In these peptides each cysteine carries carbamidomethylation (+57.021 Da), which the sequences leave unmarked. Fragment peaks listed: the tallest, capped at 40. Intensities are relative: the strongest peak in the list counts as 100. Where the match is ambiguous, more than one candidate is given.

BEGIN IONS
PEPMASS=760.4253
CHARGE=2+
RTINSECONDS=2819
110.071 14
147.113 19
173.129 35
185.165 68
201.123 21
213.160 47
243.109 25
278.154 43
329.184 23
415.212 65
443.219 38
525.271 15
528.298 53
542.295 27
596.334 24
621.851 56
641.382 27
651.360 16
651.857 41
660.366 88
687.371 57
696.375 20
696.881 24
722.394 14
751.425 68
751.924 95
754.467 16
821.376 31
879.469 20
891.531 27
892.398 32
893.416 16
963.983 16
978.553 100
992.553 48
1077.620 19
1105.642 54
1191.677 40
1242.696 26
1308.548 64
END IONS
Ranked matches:
1) SIQNVSHLILHMK [0.99]
Mods: none
Theoretical neutral mass: 1518.8341 Da
Precursor mass error: +1.3 ppm
Protein: Toll-like receptor 2 (TLR2, O60603)
Residues: 196-208
Species: Homo sapiens
Precursor neutral mass: 1518.836 Da
Residues whose order the peaks leave open: S1-I2
Interpreted peaks: [(978.553, "y8+"), (751.924, "precursor-H2O++ M+1"), (660.366, "y11++"), (751.425, "precursor-H2O++"), (415.212, "y3+"), (687.371, "b12++"), (621.851, "b11++"), (1105.642, "b10+"), (528.298, "y4+"), (992.553, "b9+"), (278.154, "y2+"), (651.857, "y11-NH3++"), (1191.677, "y10+"), (443.219, "b4+"), (173.129, "a2+"), (891.531, "y7+"), (641.382, "y5+"), (542.295, "b5+"), (1242.696, "b11+"), (243.109, "int. QN"), (596.334, "y10++"), (329.184, "b3+"), (201.123, "b2+"), (879.469, "b8+"), (1077.620, "y9+"), (147.113, "y1+"), (651.360, "y11-H2O++"), (754.467, "y6+"), (525.271, "b5-NH3+"), (110.071, "imm H")]

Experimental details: The sample derives from Homo sapiens. Protease for the digest: trypsin. The fragments were produced by HCD.